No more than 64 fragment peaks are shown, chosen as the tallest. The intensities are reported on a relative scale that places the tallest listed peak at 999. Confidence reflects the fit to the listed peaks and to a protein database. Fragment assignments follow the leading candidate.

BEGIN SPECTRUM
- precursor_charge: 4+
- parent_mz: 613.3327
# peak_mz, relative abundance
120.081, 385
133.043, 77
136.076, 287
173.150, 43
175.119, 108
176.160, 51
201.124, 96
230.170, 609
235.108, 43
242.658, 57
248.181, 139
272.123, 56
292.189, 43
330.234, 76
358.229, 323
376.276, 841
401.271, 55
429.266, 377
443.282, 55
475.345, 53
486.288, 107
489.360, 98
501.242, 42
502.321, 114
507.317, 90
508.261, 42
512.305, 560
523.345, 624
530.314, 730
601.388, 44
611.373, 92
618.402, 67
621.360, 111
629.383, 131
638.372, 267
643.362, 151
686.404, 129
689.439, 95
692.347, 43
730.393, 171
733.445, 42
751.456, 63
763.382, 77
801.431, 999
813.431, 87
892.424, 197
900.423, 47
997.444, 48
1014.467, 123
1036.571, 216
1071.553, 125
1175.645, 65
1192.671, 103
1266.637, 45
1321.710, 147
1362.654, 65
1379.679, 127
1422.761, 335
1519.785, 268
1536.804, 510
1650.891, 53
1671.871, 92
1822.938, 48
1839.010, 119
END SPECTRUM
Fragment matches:
801.431,b6
376.276,y1
530.314,b3
523.345,y2
230.170,whole tag
512.305,b3-H2O
1536.804,y11
120.081,immonium F
429.266,b2
1422.761,y10
358.229,b1
1519.785,y11-NH3
638.372,y3
1036.571,y7
1321.710,y9
629.383,b4
686.404,b5
502.321,a3
1192.671,y8
201.124,internal TV
611.373,b4-H2O
330.234,a1
1175.645,y8-NH3
751.456,y4
272.123,internal VGD
401.271,a2
601.388,a4
501.242,internal NTER
733.445,y4-H2O
Suggested sequence: (+229.16)-QATVGDINTERPGMLDFK(+229.16)
Estimated probability: 99%
Modifications: a TMT 6/10/11-plex tag on the N-terminus and a TMT 6/10/11-plex tag on K18
Molecular formula: C101[13C]8H178N26[15N]2O33S
Bonds covered: 15 of 17
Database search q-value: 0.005
Order not shown by the fragments: P12-M14

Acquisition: Experimental condition: organism: Gammarus lacustris; material: whole body; mixed conditions: heat shock (24.6 °C, 24 h), control 6 °C before and after exposition, pooled reference. enzyme=trypsin. The mass spectrometer was Q Exactive. These are deconvoluted peaks, so an ion of higher charge, the precursor included, can appear at its 1+ m/z.